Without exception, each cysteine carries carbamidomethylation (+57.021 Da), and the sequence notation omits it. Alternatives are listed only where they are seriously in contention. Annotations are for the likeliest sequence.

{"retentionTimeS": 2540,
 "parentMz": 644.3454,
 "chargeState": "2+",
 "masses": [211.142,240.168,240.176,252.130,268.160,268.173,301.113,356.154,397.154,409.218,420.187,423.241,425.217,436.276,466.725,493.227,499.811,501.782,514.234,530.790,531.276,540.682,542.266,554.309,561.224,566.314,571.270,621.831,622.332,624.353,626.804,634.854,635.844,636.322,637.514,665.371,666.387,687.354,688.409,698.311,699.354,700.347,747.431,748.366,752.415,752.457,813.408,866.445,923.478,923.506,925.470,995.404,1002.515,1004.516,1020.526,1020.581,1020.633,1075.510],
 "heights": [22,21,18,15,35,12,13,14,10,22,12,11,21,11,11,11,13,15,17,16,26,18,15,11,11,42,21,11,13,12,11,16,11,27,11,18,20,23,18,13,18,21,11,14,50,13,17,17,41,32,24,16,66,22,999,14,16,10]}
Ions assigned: 566.314 is y4; 665.371 is y5 +V; 752.415 is y6 +S; 866.445 is y7 +N; 923.478 is y8 +G; 1020.526 is y9 +P; 268.160 is b3 +GPI; 425.217 is y7-17^2; 1002.515 is y9-18; 240.168 is a3; 635.844 is parent-17^2; 211.142 is internal-PI; 356.154 is internal-PGNS
Ranked matches: {"GPIPGNSVMIFR": "firm, 99%"}
Modifications: none | Precursor error: -3.3 ppm | Explained intensity: 66% | Bond coverage: 6 of 11 | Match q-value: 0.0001 | Neutral mass: 1286.676 Da

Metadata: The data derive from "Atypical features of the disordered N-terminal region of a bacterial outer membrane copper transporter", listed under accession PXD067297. Species: Caulobacter vibrioides NA1000. Recorded for this sample: strain: NA1000; medium: PYE. Cleaved with trypsin. The instrument was timsTOF Pro.